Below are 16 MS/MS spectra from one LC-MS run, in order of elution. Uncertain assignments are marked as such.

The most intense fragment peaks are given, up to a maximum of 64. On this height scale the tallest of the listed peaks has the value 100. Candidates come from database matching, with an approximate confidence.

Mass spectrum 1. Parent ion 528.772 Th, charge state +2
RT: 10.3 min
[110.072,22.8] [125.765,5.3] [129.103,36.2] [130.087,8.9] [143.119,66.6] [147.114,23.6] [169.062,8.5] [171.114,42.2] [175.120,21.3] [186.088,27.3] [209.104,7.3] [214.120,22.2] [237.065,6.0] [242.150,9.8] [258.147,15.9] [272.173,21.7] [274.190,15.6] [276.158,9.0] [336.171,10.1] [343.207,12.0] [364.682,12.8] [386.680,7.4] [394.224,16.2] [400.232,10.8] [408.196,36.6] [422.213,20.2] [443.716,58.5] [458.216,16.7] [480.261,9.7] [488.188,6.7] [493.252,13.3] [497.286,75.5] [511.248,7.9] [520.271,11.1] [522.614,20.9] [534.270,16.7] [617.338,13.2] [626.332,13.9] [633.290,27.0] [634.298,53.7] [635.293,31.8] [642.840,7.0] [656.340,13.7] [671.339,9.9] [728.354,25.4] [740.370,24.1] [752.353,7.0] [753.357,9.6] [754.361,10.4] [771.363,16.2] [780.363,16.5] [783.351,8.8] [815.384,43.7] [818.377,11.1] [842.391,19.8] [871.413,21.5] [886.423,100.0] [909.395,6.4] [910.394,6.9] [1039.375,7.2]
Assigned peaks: 175.120 [y1 +R] | 274.190 [y2 +V] | 534.270 [y4 +ME] | 671.339 [y5 +H] | 336.171 [y5^2+] | 728.354 [y6 +G] | 364.682 [y6^2+] | 815.384 [y7 +S] | 408.196 [y7^2+] | 886.423 [y8 +A] | 443.716 [y8^2+] | 493.252 [y9^2+ +V] | 171.114 [b2 +AV] | 242.150 [b3 +A] | 783.351 [b8] | 143.119 [a2] | 258.147 [int. VAS] | 110.072 [H immonium]
Ranked matches:
- AVASGHMEVR - 0.99
Observed mass: 1055.529 Da

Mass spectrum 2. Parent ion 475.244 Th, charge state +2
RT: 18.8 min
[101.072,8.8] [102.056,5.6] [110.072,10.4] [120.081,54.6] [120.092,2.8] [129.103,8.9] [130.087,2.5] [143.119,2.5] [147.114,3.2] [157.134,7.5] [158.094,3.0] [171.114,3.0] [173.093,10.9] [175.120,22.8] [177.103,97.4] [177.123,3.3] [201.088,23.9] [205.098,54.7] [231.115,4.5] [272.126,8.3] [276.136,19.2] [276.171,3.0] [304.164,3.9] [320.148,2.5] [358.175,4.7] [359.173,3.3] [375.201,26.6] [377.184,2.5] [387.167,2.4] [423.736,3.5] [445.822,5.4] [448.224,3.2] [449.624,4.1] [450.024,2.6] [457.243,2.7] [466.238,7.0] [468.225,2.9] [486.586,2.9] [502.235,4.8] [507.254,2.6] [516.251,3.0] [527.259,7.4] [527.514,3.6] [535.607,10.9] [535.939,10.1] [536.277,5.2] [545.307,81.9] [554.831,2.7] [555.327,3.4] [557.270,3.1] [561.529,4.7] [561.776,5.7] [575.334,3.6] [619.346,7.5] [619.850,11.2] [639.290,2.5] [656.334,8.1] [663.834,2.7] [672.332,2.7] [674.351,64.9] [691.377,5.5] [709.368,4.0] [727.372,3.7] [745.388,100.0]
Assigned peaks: 175.120 [y1 +R] | 304.164 [y2 +E] | 375.201 [y3 +A] | 545.307 [y5 +AV] | 674.351 [y6 +E] | 745.388 [y7 +A] | 205.098 [b2 +GF] | 276.136 [b3 +A] | 158.094 [y1-17] | 358.175 [y3-17] | 457.243 [y4-17] | 656.334 [y6-18] | 727.372 [y7-18] | 387.167 [b4-18] | 557.270 [b6-18] | 177.103 [a2] | 466.238 [p-18^2+] | 143.119 [int. AV-28] | 171.114 [int. AV] | 173.093 [int. AE-28] | 201.088 [int. AE] | 272.126 [int. AEA] | 102.056 [E immonium] | 120.081 [F immonium]
Ranked matches:
- GFAEAVAER - 0.99
Observed mass: 948.473 Da

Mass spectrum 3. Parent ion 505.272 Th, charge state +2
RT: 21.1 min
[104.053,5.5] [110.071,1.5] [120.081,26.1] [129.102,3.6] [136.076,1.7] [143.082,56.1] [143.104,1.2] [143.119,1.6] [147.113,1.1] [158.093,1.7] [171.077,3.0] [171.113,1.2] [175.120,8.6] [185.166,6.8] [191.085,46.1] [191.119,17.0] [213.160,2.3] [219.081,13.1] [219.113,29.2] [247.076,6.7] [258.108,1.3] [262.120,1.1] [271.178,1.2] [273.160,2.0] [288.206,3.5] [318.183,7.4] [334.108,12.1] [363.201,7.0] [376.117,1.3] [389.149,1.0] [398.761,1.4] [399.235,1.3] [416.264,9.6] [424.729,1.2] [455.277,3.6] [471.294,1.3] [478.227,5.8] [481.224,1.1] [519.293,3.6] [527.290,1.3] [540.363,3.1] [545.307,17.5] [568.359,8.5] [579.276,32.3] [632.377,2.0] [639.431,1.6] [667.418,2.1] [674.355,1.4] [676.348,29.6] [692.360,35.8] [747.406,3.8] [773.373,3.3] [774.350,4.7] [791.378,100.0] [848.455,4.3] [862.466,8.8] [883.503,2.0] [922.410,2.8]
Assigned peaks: 175.120 [y1 +R] | 363.201 [y3 +TS] | 478.227 [y4 +D] | 579.276 [y5 +T] | 692.360 [y6 +I] | 862.466 [y8 +AV] | 219.113 [b2 +FA] | 318.183 [b3 +V] | 158.093 [y1-17] | 674.355 [y6-18] | 191.119 [a2] | 120.081 [F immonium]
Ranked matches:
- FAVITDTSR - 0.99
Observed mass: 1008.529 Da
Further peaks fit a co-eluting peptide: SMDMEQLR, charge 2, m/z 505.23; its peaks: 219.081 [b2] | 288.206 [y2] | 334.108 [b3] | 416.264 [y3] | 545.307 [y4] | 676.348 [y5] | 791.378 [y6] | 922.410 [y7]

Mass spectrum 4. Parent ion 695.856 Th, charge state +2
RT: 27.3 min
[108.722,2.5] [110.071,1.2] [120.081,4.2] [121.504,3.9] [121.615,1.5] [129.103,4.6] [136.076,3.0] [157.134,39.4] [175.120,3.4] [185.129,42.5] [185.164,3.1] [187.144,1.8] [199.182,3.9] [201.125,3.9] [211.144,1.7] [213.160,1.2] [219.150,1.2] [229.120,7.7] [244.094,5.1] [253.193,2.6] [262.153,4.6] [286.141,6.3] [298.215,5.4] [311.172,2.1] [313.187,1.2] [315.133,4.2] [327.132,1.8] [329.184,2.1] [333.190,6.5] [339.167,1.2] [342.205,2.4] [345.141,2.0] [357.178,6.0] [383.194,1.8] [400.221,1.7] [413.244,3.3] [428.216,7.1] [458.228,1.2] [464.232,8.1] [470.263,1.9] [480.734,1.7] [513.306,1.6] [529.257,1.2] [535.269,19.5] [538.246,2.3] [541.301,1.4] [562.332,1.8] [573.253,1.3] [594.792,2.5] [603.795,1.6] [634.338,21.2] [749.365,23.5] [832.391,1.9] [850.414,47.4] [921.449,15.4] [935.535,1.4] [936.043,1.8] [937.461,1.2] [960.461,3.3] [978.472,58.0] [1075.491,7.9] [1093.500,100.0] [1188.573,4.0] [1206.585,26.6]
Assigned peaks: 175.120 [y1 +R] | 262.153 [y2 +S] | 333.190 [y3 +A] | 464.232 [y4 +M] | 535.269 [y5 +A] | 634.338 [y6 +V] | 749.365 [y7 +D] | 850.414 [y8 +T] | 921.449 [y9 +A] | 978.472 [y10 +G] | 1093.500 [y11 +D] | 1206.585 [y12 +I] | 603.795 [y12^2+] | 185.129 [b2 +AL] | 298.215 [b3 +I] | 413.244 [b4 +D] | 470.263 [b5 +G] | 541.301 [b6 +A] | 960.461 [y10-18] | 480.734 [y10-18^2+] | 1075.491 [y11-18] | 538.246 [y11-18^2+] | 1188.573 [y12-18] | 594.792 [y12-18^2+] | 157.134 [a2] | 513.306 [a6] | 201.125 [int. ID-28] | 229.120 [int. ID] | 244.094 [int. DGA] | 286.141 [int. IDG] | 342.205 [int. LID] | 345.141 [int. DGAT] | 357.178 [int. IDGA]
Ranked matches:
- ALIDGATDVAMASR - 0.99
Observed mass: 1389.697 Da

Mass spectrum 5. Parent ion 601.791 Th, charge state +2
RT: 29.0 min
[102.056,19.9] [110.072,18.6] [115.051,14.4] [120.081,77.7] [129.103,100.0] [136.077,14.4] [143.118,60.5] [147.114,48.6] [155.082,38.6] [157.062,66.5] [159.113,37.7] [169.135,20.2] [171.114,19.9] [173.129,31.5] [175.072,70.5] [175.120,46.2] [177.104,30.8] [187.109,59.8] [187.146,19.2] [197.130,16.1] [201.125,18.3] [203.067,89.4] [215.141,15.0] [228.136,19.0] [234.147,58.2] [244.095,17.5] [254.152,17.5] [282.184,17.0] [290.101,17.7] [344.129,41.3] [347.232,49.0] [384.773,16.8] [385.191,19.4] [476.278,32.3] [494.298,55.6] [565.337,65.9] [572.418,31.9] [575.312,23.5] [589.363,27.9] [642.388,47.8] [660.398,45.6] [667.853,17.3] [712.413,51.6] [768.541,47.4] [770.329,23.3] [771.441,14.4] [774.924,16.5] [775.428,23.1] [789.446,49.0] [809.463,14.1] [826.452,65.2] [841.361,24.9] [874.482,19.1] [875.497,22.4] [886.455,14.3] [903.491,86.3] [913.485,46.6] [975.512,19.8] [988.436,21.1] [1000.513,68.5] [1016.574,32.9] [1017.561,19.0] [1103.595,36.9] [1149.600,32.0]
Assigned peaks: 147.114 [y1 +K] | 234.147 [y2 +S] | 347.232 [y3 +L] | 494.298 [y4 +F] | 565.337 [y5 +A] | 712.413 [y6 +F] | 826.452 [y7 +N] | 913.485 [y8 +S] | 1000.513 [y9 +S] | 203.067 [b2 +SD] | 290.101 [b3 +S] | 129.103 [y1-18] | 175.072 [a2] | 120.081 [F immonium]
Ranked matches:
- SDSSNFAFLSK - 0.99
Observed mass: 1201.567 Da
Further peaks fit a co-eluting peptide: VSLNEAIELSK, charge 2, m/z 601.84; its peaks: 187.109 [b2] | 476.278 [y4] | 589.363 [y5] | 660.398 [y6] | 789.446 [y7] | 903.491 [y8] | 1016.574 [y9] | 1103.595 [y10]

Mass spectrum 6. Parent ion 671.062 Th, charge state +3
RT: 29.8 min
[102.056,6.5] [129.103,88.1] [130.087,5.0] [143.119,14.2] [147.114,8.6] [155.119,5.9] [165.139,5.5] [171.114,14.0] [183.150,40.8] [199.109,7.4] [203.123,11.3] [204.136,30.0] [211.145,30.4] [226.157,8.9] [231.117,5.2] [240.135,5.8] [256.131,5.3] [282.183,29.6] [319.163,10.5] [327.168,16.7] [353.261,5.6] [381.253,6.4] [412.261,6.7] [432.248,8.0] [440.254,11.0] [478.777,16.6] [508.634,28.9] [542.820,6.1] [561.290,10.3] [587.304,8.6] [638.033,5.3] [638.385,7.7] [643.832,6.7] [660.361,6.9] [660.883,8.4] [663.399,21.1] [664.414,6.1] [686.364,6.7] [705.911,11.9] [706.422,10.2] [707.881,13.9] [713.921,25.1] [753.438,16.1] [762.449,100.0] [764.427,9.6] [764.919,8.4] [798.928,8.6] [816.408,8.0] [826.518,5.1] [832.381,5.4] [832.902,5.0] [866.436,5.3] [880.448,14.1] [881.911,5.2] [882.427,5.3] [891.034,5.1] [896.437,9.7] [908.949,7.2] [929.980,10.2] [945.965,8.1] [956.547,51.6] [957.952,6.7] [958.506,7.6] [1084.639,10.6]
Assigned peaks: 147.114 [y1 +K] | 705.911 [y13^2+] | 762.449 [y14^2+ +L] | 826.518 [y15^2+ +K] | 891.034 [y16^2+ +E] | 956.547 [y17^2+ +M] | 638.033 [y17^3+] | 231.117 [b2 +VM] | 129.103 [y1-18] | 130.087 [y1-17] | 753.438 [y14-18^2+] | 203.123 [a2] | 102.056 [E immonium]
Ranked matches:
- VMEKLPTVADKDLPTILK - 0.90
Observed mass: 2010.164 Da

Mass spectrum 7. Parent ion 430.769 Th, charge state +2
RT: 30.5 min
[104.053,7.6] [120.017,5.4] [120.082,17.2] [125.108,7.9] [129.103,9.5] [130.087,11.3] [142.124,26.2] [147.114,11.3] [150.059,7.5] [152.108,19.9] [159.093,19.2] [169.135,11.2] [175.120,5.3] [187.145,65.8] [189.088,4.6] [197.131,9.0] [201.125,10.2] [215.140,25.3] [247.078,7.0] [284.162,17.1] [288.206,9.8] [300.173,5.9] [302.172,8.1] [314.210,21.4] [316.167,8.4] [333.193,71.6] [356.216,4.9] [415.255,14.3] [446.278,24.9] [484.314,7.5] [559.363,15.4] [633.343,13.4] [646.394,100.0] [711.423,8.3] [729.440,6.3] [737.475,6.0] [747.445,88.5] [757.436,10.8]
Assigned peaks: 147.114 [y1 +K] | 333.193 [y2 +W] | 446.278 [y3 +L] | 559.363 [y4 +L] | 646.394 [y5 +S] | 747.445 [y6 +T] | 215.140 [b2 +LT] | 302.172 [b3 +S] | 415.255 [b4 +L] | 129.103 [y1-18] | 130.087 [y1-17] | 316.167 [y2-17] | 729.440 [y6-18] | 197.131 [b2-18] | 284.162 [b3-18] | 187.145 [a2] | 189.088 [int. TS] | 201.125 [int. SL] | 300.173 [int. LW] | 314.210 [int. SLL] | 159.093 [W immonium]
Ranked matches:
- LTSLLWK - 0.99
Observed mass: 859.523 Da

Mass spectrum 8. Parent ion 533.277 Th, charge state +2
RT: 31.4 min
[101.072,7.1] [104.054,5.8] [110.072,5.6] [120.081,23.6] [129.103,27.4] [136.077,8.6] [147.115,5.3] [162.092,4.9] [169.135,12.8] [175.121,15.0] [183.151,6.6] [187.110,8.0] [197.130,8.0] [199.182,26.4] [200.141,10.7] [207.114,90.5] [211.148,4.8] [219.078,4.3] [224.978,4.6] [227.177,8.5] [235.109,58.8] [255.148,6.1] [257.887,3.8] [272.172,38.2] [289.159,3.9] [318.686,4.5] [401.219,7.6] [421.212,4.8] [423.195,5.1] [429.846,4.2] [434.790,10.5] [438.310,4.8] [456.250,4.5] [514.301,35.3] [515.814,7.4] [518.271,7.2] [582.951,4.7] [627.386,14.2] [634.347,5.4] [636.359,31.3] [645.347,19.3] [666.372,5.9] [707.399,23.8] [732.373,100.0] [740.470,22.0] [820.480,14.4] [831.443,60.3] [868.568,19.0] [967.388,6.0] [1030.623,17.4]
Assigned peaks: 175.121 [y1 +R] | 272.172 [y2 +P] | 401.219 [y3 +E] | 514.301 [y4 +I] | 645.347 [y5 +M] | 732.373 [y6 +S] | 831.443 [y7 +V] | 235.109 [b2 +SF] | 421.212 [b4 +VS] | 255.148 [y2-17] | 207.114 [a2] | 187.110 [int. VS] | 104.054 [M immonium] | 120.081 [F immonium]
Ranked matches:
- SFVSMIEPR - 0.99
Observed mass: 1064.539 Da
Further peaks fit a co-eluting peptide: IIQVDPLLAPLHNR, charge 3, m/z 533.65; its peaks: 227.177 [b2] | 636.359 [y5] | 707.399 [y6] | 820.480 [y7] | 1030.623 [y9]

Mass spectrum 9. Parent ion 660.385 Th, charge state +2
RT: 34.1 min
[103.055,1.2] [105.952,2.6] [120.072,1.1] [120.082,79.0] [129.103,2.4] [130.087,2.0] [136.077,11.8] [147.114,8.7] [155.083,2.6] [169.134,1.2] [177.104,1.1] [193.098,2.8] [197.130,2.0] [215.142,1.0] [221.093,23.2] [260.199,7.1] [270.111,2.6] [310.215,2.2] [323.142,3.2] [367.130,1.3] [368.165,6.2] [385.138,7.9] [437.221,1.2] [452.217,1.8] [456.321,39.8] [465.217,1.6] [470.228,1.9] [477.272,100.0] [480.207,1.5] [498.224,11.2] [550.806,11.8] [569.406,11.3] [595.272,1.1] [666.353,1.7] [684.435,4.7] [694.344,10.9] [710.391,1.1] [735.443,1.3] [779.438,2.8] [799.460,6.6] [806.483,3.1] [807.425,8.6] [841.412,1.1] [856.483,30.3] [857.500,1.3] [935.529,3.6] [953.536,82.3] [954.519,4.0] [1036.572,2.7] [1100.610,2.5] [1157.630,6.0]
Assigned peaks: 147.114 [y1 +K] | 735.443 [y7] | 806.483 [y8 +A] | 935.529 [y9 +E] | 1036.572 [y10 +T] | 129.103 [y1-18] | 130.087 [y1-17] | 136.077 [Y immonium]
Ranked matches:
- LGLTEAGYAILAK - 0.90
Observed mass: 1318.755 Da
Further peaks fit a co-eluting peptide: YGFPGDDIPVIK, charge 2, m/z 660.85; its peaks: 221.093 [b2] | 260.199 [y2] | 368.165 [b3] | 456.321 [y4] | 465.217 [b4] | 569.406 [y5] | 684.435 [y6] | 799.460 [y7] | 856.483 [y8] | 953.536 [y9] | 1100.610 [y10] | 1157.630 [y11]

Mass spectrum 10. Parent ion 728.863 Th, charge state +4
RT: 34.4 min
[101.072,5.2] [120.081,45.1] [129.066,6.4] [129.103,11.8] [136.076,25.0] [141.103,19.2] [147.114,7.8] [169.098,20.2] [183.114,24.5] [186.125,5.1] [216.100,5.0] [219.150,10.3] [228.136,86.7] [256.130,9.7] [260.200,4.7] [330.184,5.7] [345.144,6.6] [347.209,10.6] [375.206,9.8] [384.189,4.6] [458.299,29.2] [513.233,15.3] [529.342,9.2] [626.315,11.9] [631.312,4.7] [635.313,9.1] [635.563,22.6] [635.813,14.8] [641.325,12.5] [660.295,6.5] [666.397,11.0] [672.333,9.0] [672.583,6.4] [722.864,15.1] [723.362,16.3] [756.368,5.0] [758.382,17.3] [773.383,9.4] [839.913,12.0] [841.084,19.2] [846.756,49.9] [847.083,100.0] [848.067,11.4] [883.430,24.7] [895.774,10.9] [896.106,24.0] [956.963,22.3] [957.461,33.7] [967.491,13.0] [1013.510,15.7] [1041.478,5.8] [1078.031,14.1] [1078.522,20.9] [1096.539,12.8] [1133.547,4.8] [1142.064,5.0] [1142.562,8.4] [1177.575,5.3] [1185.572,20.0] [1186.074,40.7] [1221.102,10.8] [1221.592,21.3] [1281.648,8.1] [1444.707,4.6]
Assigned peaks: 147.114 [y1 +K] | 260.200 [y2 +L] | 458.299 [y4 +PT] | 529.342 [y5 +A] | 666.397 [y6 +H] | 967.491 [y9 +GED] | 1096.539 [y10 +E] | 1281.648 [y12 +GK] | 641.325 [y12^2+] | 1444.707 [y13 +Y] | 722.864 [y13^2+] | 839.913 [y15^2+ +YA] | 883.430 [y16^2+ +S] | 956.963 [y17^2+ +F] | 1013.510 [y18^2+ +L] | 1078.031 [y19^2+ +E] | 1142.064 [y20^2+ +Q] | 1185.572 [y21^2+ +S] | 1221.102 [y22^2+ +A] | 846.756 [y23^3+ +P] | 895.774 [y24^3+ +F] | 129.066 [b2 +GA] | 228.136 [b3 +V] | 375.206 [b4 +F] | 758.382 [b8] | 129.103 [y1-18] | 1078.522 [y10-18] | 1133.547 [y20-17^2+] | 101.072 [a2] | 347.209 [a4] | 141.103 [int. PA-28] | 169.098 [int. PA] | 186.125 [int. GK] | 216.100 [int. SQ] | 256.130 [int. PAS] | 345.144 [int. SQE] | 384.189 [int. PASQ] | 513.233 [int. PASQE] | 626.315 [int. PASQEL] | 120.081 [F immonium] | 136.076 [Y immonium] | 723.362 [y13^2+ isotope] | 847.083 [y23^3+ isotope] | 896.106 [y24^3+ isotope] | 957.461 [y17^2+ isotope] | 1142.562 [y20^2+ isotope] | 1186.074 [y21^2+ isotope]
Ranked matches:
- GAVFPASQELFSYAYGKEGEDHAPTLK - 0.99
Observed mass: 2911.423 Da

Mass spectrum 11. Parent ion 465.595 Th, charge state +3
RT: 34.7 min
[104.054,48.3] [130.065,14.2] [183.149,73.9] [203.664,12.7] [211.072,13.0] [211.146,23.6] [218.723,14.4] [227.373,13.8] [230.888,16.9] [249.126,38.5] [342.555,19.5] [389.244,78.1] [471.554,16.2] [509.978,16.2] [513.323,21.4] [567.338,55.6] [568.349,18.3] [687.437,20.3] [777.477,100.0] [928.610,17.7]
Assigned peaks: 567.338 [y5] | 777.477 [y7 +PI] | 389.244 [y7^2+] | 249.126 [a2] | 183.149 [int. PL-28] | 211.146 [int. PL] | 104.054 [M immonium]
Ranked matches:
- EFMPLPIALAHR - 0.60
Observed mass: 1393.763 Da

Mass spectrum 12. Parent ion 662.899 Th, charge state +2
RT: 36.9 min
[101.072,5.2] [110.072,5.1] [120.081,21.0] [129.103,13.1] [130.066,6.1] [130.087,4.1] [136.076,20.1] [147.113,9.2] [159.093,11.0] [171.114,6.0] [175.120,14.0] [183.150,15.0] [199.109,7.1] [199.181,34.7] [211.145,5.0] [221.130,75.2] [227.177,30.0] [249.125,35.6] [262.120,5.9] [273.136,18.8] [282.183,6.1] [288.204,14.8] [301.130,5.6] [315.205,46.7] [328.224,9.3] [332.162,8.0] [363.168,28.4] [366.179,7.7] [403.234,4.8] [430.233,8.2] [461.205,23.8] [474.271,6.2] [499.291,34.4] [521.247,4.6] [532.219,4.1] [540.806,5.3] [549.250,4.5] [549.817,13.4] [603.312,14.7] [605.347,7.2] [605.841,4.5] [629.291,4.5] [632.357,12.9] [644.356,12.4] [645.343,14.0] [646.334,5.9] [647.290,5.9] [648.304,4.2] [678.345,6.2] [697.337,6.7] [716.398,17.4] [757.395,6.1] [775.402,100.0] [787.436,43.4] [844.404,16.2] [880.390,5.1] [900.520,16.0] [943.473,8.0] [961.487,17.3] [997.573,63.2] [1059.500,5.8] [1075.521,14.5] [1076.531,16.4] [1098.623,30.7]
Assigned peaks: 175.120 [y1 +R] | 288.204 [y2 +L] | 474.271 [y4 +EG] | 603.312 [y5 +E] | 716.398 [y6 +I] | 787.436 [y7 +A] | 900.520 [y8 +I] | 997.573 [y9 +P] | 499.291 [y9^2+] | 1098.623 [y10 +T] | 549.817 [y10^2+] | 227.177 [b2 +LI] | 328.224 [b3 +T] | 540.806 [y10-18^2+] | 199.181 [a2] | 282.183 [int. PIA]
Ranked matches:
- LITPIAIEEGLR - 0.99
Observed mass: 1323.783 Da
Further peaks fit a co-eluting peptide: TFNWPTFDPAK, charge 2, m/z 662.33; its peaks: 147.113 [y1] | 249.125 [b2] | 315.205 [y3] | 363.168 [b3] | 430.233 [y4] | 549.250 [b4] | 775.402 [y7] | 961.487 [y8] | 1075.521 [y9]

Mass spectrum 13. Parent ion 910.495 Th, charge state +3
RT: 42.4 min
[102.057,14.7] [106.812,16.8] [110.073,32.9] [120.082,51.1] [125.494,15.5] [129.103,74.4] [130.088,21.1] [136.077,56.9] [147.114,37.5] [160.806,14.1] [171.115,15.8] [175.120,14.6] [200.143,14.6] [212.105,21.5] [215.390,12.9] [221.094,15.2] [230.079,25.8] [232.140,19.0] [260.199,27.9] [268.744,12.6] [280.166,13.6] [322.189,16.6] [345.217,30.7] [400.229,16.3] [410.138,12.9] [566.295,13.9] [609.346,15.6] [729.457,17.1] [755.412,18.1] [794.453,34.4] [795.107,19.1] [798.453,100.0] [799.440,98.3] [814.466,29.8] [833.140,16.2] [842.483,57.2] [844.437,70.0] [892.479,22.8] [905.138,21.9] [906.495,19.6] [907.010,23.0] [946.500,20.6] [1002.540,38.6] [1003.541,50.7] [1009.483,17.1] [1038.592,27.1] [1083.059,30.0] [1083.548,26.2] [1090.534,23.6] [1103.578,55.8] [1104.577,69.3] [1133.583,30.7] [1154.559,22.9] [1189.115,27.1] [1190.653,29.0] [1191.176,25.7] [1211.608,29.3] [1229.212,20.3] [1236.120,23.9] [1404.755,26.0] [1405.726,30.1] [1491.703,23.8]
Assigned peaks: 175.120 [y1 +R] | 232.140 [y2 +G] | 798.453 [y7] | 1002.540 [y9 +GF] | 1103.578 [y10 +T] | 842.483 [b8] | 1038.592 [b10 +PV] | 755.412 [b15-18^2+] | 102.057 [E immonium] | 120.082 [F immonium] | 1104.577 [y10 isotope]
Ranked matches:
- KMLVEAGLPVTSVSDVTGFPEILNGR - 0.90
Observed mass: 2728.463 Da

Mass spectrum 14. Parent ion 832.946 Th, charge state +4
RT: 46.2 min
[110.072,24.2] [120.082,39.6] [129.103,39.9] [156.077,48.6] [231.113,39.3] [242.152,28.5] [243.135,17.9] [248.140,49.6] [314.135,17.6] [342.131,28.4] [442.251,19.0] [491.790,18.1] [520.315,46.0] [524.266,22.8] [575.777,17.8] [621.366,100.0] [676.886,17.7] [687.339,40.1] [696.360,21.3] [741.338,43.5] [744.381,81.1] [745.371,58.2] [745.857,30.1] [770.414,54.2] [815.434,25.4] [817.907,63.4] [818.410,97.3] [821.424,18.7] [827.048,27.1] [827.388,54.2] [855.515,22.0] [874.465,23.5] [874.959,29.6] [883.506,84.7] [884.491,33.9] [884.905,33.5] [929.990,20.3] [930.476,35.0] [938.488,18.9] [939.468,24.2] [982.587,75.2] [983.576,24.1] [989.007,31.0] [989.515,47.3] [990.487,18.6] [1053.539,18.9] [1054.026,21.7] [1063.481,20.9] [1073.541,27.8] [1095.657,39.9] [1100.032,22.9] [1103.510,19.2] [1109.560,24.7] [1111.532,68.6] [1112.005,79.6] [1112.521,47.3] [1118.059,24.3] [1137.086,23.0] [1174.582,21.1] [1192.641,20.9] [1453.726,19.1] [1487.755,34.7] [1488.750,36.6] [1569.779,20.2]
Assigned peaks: 1073.541 [y9] | 1487.755 [y13] | 744.381 [y13^2+] | 817.907 [y14^2+ +F] | 874.465 [y15^2+ +L] | 938.488 [y16^2+ +Q] | 989.007 [y17^2+ +T] | 1053.539 [y18^2+ +E] | 745.371 [y19^3+ +Q] | 770.414 [b7] | 883.506 [b8 +I] | 442.251 [b8^2+] | 982.587 [b9 +V] | 491.790 [b9^2+] | 1095.657 [b10 +L] | 676.886 [b12^2+ +QE] | 687.339 [y12-17^2+] | 929.990 [y16-17^2+] | 855.515 [a8] | 110.072 [H immonium] | 120.082 [F immonium] | 818.410 [y14^2+ isotope] | 989.515 [y17^2+ isotope] | 1488.750 [y13 isotope]
Ranked matches:
- SLRDNIAIVLQETQLFPMSVHDNIAYGKR - 0.90
Observed mass: 3327.755 Da

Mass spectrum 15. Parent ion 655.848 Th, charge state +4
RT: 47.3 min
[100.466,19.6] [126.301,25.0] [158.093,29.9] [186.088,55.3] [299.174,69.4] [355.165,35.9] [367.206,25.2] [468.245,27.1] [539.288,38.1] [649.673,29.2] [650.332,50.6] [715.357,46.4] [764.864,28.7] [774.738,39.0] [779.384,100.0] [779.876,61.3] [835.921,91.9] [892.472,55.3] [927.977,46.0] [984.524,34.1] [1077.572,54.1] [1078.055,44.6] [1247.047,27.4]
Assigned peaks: 650.332 [y11^2+] | 779.384 [y13^2+ +EE] | 835.921 [y14^2+ +I] | 892.472 [y15^2+ +I] | 927.977 [y16^2+ +A] | 984.524 [y17^2+ +L] | 1077.572 [y19^2+ +AD] | 774.738 [y21^3+ +PA] | 186.088 [b2 +NA] | 299.174 [b3 +I] | 158.093 [a2] | 355.165 [int. PAAD] | 468.245 [int. PAADL] | 539.288 [int. PAADLA]
Ranked matches:
- NAIPAADLAIIEEAAANIRDFHER - 0.90
Observed mass: 2619.363 Da

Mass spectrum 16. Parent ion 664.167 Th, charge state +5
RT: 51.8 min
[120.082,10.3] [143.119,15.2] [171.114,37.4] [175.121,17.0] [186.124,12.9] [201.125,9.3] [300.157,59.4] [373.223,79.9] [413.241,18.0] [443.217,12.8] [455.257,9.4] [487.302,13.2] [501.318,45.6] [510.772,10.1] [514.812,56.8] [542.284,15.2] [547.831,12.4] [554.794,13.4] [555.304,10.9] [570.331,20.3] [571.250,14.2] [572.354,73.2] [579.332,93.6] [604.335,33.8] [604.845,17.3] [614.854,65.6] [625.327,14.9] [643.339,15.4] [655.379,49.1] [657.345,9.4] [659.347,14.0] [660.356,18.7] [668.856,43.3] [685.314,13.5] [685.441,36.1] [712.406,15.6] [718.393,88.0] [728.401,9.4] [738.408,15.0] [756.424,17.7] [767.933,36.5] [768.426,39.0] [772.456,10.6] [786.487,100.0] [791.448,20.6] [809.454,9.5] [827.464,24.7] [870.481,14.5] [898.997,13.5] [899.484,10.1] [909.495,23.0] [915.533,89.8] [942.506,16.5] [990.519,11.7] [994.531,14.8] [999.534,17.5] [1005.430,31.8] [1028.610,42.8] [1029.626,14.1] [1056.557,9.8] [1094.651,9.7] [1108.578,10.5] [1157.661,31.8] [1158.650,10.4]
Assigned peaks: 175.121 [y1 +R] | 555.304 [y4 +DHK] | 1094.651 [y10] | 547.831 [y10^2+] | 712.406 [y13^2+ +SEI] | 791.448 [y15^2+ +SA] | 870.481 [y17^2+ +SA] | 898.997 [y18^2+ +G] | 942.506 [y19^2+ +S] | 999.534 [y20^2+ +N] | 685.314 [b8] | 994.531 [b11 +PLV] | 990.519 [y20-18^2+]
Ranked matches:
- GDGADVAVPLVVLINSGSASASEIVAGALKDHKR - 0.90
Observed mass: 3315.799 Da
Further peaks fit a co-eluting peptide: NVNNEFATDLVVEVAQHLGDNVVR, charge 4, m/z 663.84; its peaks: 487.302 [y4] | 571.250 [b5] | 909.495 [y8] | 1005.430 [b9]

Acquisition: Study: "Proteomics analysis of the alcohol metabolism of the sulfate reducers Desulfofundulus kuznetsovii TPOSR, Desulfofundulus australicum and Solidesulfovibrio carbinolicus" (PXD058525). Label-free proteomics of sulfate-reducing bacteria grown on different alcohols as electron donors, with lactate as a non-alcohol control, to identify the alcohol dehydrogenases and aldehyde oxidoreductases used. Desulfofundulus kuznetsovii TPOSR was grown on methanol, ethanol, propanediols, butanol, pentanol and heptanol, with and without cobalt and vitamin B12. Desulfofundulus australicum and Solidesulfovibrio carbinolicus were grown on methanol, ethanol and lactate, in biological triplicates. Sample details: material: cells; genotype: wild type; treatment: electron donor: methanol; dose: 20 mM; medium: sulfate basal medium with cobalt and vitamin B12; time: mid-exponential phase. Cleaved with trypsin. MS2 spectra: HCD, acquired on Orbitrap Exploris 480.